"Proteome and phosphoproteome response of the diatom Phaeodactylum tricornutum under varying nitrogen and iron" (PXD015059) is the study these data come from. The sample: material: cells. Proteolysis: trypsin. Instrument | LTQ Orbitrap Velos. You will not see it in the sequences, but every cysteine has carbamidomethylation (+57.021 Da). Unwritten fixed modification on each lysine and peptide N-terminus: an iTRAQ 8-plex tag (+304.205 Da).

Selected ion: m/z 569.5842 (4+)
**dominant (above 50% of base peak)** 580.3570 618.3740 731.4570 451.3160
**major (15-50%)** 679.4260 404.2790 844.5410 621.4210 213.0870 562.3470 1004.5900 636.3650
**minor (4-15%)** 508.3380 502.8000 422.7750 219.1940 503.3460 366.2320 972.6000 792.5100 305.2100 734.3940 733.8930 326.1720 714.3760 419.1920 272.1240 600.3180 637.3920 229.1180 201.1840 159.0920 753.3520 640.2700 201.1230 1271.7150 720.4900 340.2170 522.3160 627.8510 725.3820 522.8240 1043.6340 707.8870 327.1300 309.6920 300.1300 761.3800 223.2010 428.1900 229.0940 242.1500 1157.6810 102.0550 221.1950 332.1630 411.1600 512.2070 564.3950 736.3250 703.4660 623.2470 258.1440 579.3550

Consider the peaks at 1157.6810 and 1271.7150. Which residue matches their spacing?
Measured gap 114.0340 versus residue mass 114.0429: a match to asparagine (N).

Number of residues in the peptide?
15 amino acid residues.

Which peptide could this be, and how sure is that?
VVDLLQANNPDLVEK
Confidence: very strong, 99%
Not ruled out: -

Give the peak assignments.
mz,ion
580.3570,y2+
618.3740,b3+
731.4570,b4+
451.3160,y1+
679.4260,y3+
404.2790,b1+
844.5410,b5+
213.0870,PD internal
562.3470,y2-H2O+
1004.5900,y6+
502.8000,y6++
503.3460,b2+
972.6000,b6+
792.5100,y4+
305.2100,whole tag
326.1720,PDL internal
229.1180,DL internal
201.1230,DL-CO internal
1271.7150,b9+
340.2170,y3++
1043.6340,b7+
327.1300,NPD internal
300.1300,ANN internal
428.1900,QANN internal
229.0940,NN internal
242.1500,LQ internal
1157.6810,b8+
102.0550,imm. E
703.4660,a4+

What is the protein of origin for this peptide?
Translation initiation factor IF2/IF5 domain-containing protein (PTTT1_LOCUS12413, A0A8J9S1U7), residues 20 to 34.

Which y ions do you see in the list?
y1, y2, y3, y4 and y6.